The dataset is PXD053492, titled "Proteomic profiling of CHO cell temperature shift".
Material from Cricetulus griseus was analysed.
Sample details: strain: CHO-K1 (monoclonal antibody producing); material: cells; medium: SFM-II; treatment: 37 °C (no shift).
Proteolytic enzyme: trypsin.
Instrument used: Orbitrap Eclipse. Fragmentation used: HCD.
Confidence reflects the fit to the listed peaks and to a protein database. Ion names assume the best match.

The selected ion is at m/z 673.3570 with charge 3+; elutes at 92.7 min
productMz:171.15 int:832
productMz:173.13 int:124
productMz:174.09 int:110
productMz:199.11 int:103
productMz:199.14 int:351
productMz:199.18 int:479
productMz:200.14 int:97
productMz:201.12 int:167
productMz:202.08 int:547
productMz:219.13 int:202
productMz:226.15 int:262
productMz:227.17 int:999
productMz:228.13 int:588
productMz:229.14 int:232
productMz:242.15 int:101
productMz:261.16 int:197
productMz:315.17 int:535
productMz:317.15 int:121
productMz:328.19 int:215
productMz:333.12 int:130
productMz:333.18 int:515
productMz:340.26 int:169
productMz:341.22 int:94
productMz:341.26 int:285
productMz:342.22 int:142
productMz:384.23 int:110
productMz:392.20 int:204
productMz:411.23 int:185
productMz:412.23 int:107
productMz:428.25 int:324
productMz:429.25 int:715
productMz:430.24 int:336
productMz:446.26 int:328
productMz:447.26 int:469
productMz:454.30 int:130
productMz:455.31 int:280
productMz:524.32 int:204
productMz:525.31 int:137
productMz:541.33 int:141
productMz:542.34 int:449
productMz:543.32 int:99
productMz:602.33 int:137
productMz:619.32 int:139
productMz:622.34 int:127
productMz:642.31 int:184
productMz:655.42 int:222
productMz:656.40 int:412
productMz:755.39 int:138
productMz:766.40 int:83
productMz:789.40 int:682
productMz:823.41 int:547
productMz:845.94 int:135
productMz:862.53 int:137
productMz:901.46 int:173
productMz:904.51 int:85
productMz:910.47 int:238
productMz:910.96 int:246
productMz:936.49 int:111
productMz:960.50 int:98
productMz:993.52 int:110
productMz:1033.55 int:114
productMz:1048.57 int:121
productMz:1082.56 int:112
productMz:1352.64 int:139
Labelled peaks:
| m/z | ion |
|---|---|
| 261.16 | y3 +GGK |
| 392.20 | y4 +M |
| 619.32 | y6 +NI |
| 766.40 | y7 +F |
| 823.41 | y8 +G |
| 936.49 | y9 +L |
| 993.52 | y10 +G |
| 1352.64 | y13 +TEE |
| 789.40 | y15++ +PK |
| 845.94 | y16++ +L |
| 910.47 | y17++ +E |
| 199.14 | b2 +VV |
| 328.19 | b3 +E |
| 384.23 | b7++ |
| 1082.56 | b10 +EEG |
| 901.46 | y17-H2O++ |
| 171.15 | a2 |
| 228.13 | int(GLG) |
| 642.31 | int(PKTEEG) |
Peptide call: VVELPKTEEGLGFNIMGGK
Confidence: almost certain, 99%
Mods: none
Elemental formula: C90H148N22O28S
Calculated mass: 2017.0554 Da
Matched intensity: 32%
Backbone bonds with an ion: 12 of 18
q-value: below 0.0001
From protein: Protein lin-7 homolog (Lin7c, G3I6E3)
Protein positions: 93-111
Organism: Cricetulus griseus
Precursor neutral mass: 2017.049 Da